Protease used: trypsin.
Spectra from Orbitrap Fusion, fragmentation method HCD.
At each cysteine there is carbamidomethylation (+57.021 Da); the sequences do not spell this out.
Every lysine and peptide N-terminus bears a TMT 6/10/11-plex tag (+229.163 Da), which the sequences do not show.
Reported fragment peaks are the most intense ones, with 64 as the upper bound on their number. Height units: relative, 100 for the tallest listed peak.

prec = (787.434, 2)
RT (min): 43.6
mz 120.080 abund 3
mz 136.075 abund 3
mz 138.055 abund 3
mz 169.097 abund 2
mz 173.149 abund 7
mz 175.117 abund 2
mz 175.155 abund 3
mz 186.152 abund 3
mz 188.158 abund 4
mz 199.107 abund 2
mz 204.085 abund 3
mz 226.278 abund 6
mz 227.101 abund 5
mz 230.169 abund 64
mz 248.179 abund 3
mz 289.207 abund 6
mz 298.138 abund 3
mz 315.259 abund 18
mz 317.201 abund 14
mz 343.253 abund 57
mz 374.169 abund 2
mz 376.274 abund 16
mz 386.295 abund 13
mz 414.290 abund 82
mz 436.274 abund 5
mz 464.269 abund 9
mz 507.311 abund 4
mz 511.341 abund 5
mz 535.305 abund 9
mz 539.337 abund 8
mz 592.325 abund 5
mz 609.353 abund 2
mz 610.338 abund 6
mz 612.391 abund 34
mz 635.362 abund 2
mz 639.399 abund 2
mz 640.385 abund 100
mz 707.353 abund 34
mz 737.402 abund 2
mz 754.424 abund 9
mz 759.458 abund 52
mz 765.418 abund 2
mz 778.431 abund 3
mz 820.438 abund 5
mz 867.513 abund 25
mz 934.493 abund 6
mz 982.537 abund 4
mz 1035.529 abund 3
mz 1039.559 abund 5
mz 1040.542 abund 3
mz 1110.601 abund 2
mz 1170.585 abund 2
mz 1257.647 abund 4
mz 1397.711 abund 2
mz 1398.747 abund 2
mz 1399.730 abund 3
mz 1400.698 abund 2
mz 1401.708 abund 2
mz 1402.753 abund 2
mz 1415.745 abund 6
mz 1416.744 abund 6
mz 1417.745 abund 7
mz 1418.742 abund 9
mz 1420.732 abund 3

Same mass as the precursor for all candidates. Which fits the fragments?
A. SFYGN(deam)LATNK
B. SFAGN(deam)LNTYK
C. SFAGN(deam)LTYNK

Option B. How many b and y ions match? 5 for A, 15 for B and 13 for C.

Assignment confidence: almost certain, 99%
Assigned peaks:
120.080 imm F
136.075 imm Y
230.169 intact tag
289.207 a1
317.201 b1
376.274 y1
436.274 a2
464.269 b2
507.311 a3
535.305 b3
539.337 y2
592.325 b4
640.385 y3
707.353 b5
737.402 y4-NH3
754.424 y4
778.431 precursor-H2O++
820.438 b6
867.513 y5
982.537 y6
1035.529 b8
1039.559 y7
1110.601 y8